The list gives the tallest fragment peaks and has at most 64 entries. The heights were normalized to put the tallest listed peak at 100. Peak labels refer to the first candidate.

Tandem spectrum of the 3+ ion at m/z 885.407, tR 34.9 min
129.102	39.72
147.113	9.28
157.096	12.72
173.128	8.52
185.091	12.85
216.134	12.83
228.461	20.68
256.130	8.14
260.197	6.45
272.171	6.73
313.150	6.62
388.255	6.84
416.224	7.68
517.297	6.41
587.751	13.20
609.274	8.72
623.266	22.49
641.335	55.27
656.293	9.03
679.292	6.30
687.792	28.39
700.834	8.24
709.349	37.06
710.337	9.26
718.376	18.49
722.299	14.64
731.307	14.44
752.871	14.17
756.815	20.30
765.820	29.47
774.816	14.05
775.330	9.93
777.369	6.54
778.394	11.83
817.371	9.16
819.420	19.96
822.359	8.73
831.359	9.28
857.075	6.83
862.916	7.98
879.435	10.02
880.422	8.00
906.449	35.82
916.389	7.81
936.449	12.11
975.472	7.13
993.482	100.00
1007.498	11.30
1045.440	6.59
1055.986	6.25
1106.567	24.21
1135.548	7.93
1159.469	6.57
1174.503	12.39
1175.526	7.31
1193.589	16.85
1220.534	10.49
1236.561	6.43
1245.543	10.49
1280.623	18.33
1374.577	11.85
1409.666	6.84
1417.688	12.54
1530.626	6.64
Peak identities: 147.11 -> y1, 260.20 -> y2, 388.26 -> y3, 517.30 -> y4, 718.38 -> y6, 819.42 -> y7, 906.45 -> y8, 993.48 -> y9, 1106.57 -> y10, 1193.59 -> y11, 1280.62 -> y12, 1409.67 -> y13, 216.13 -> b2, 1045.44 -> b9, 1174.50 -> b10, 587.75 -> b10^2, 1245.54 -> b11, 623.27 -> b11^2, 1374.58 -> b12, 687.79 -> b12^2, 731.31 -> b13^2, 774.82 -> b14^2, 831.36 -> b15^2, 129.10 -> y1-18, 975.47 -> y9-18, 313.15 -> b3-17, 722.30 -> b13-18^2, 1530.63 -> b14-18, 765.82 -> b14-18^2, 822.36 -> b15-18^2
Peptide call: SKNEDRGEEEAESSISSTSNEQLK
Estimated confidence: very strong
Not ruled out: nothing close
Calculated mass: 2653.1951 Da
Explained intensity: 57%
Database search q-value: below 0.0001
Organism: Homo sapiens

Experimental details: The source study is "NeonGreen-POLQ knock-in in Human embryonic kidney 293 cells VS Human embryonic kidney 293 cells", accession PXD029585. The origin of the sample is Homo sapiens. Recorded for this sample: strain: HEK-293T; material: nuclear extract; extract: mNeonGreen-Trap immunoprecipitation. The enzyme used for digestion was trypsin. The instrument was Orbitrap Exploris 480, and the fragmentation method was HCD.